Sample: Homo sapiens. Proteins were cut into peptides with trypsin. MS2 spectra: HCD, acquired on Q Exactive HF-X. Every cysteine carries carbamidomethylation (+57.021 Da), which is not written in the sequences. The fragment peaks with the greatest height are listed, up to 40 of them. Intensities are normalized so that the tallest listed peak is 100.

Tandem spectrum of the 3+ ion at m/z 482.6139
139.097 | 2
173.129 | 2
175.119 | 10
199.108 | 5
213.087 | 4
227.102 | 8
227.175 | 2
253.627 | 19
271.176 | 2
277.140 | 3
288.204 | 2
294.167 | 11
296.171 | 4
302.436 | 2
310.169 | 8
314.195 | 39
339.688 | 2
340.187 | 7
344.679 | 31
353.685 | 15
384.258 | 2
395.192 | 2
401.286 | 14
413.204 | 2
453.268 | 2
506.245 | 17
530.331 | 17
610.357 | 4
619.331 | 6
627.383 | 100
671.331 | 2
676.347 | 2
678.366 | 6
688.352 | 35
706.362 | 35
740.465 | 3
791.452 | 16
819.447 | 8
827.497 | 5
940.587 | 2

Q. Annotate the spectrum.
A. 627.38 (y5), 314.20 (y5²⁺), 706.36 (b6), 688.35 (b6-H2O), 344.68 (b6-H2O²⁺), 253.63 (b4²⁺), 506.25 (b4), 530.33 (y4), 791.45 (a7), 353.69 (b6²⁺), 401.29 (y3), 294.17 (b2), 175.12 (y1), 310.17 (b5²⁺), 819.45 (b7), 227.10 (internal PE), 340.19 (internal IPE), 619.33 (b5), 678.37 (a6), 827.50 (y7), 199.11 (internal PE-CO), 213.09 (internal PD), 610.36 (y5-NH3), 277.14 (b2-NH3), 740.47 (y6), 288.20 (y2), 384.26 (y3-NH3), 413.20 (internal PDLS), 271.18 (y2-NH3), 453.27 (internal IPEL), 940.59 (y8), 227.18 (internal LL)

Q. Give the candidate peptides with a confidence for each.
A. RHPDLSIPELLR
Reliability: confident, 99%

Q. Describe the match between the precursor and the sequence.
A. The deviation from the calculated m/z of 482.6123 is +3.3 ppm.

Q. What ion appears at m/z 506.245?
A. m/z 506.245 is due to b4, that is, the first 4 residues (RHPD), charge 1+.

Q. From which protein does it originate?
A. Afamin (AFM, P43652), residues 361 to 372.